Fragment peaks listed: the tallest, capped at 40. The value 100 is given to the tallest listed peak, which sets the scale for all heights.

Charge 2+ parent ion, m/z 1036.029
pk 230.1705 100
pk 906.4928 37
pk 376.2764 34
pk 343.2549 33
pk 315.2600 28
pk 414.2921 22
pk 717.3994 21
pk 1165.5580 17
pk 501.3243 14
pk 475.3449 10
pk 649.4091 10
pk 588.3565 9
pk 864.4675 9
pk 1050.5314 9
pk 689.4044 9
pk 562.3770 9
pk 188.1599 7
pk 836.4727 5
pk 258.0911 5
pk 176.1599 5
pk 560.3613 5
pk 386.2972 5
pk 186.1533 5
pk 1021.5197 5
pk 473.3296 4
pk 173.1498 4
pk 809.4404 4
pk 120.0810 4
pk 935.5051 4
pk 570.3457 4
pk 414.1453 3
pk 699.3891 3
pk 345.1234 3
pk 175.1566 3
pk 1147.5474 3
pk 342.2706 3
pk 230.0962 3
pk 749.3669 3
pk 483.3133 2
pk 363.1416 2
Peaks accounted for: 120.0810 (Imm-F), 230.0962 (PC(+57.02)-28 internal), 230.1705 (whole tag), 258.0911 (PC(+57.02) internal), 315.2600 (a1), 343.2549 (b1), 345.1234 (PC(+57.02)S internal), 376.2764 (y1), 386.2972 (a2), 414.2921 (b2), 473.3296 (a3), 475.3449 (y2), 483.3133 (b3-18), 501.3243 (b3), 560.3613 (a4), 562.3770 (y3), 570.3457 (b4-18), 588.3565 (b4), 649.4091 (y4), 689.4044 (a5), 699.3891 (b5-18), 717.3994 (b5), 809.4404 (y5), 836.4727 (a6), 864.4675 (b6), 906.4928 (y6), 935.5051 (b7), 1021.5197 (y7), 1050.5314 (b8), 1147.5474 (b9-18), 1165.5580 (b9)
Proposed peptide: (+229.16)-IASSEFADDPC(+57.02)SSVK(+229.16) (prob. 0.99)
Mods: a TMT 6/10/11-plex tag on the N-terminus, carbamidomethylation on C11 and a TMT 6/10/11-plex tag on K15; Molecular formula: C83[13C]8H145N19[15N]2O31S; Share of listed intensity explained: 92%; Backbone bonds with an ion: 14 of 14; Source protein: Catenin alpha-2 (Ctnna2, Q61301); Organism: Mus musculus; Precursor neutral mass: 2070.043 Da

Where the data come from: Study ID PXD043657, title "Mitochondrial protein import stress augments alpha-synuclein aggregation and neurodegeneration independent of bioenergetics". organism=Mus musculus. The sample: material: spinal cord, Triton X-100 insoluble fraction; extract: 0.5% Triton X-100 insoluble fraction. The sample was digested using trypsin. Spectra were acquired on Orbitrap Fusion Lumos.